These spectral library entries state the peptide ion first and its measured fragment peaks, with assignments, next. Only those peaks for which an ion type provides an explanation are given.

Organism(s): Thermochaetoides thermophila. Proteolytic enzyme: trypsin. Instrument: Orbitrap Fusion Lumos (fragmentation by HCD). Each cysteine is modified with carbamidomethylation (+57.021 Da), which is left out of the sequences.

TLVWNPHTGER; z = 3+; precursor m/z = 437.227
185.165   5 <internal LV-CO>
187.144   100 <a2>
197.129   1 <b2-H2O>
207.124   1 <internal PH-CO>
213.160   2 <internal LV>
215.139   23 <b2>
235.119   6 <internal PH>
258.160   12 <internal VW-CO>
286.155   16 <internal VW>
291.143   6 <y5-H2O^2>
300.149   16 <y5^2>
301.130   10 <internal WN>
339.670   7 <y6-H2O^2>
348.675   20 <y6^2>
361.184   5 <y3>
396.692   2 <y7-H2O^2>
397.185   3 <y7-NH3^2>
400.198   4 <internal VWN>
405.697   6 <y7^2>
444.220   1 <y4-H2O>
462.231   15 <y4>
490.223   9 <y8-NH3^2>
498.736   8 <y8^2>
522.232   1 <internal PHTGE>
539.262   2 <y9-H2O^2>
548.271   5 <y9^2>
581.279   1 <y5-H2O>
582.265   1 <y5-NH3>
599.290   10 <y5>
678.332   3 <y6-H2O>
679.321   3 <y6-NH3>
696.343   75 <y6>
792.374   3 <y7-H2O>
793.364   3 <y7-NH3>
810.385   32 <y7>
996.464   7 <y8>
Probability: 0.99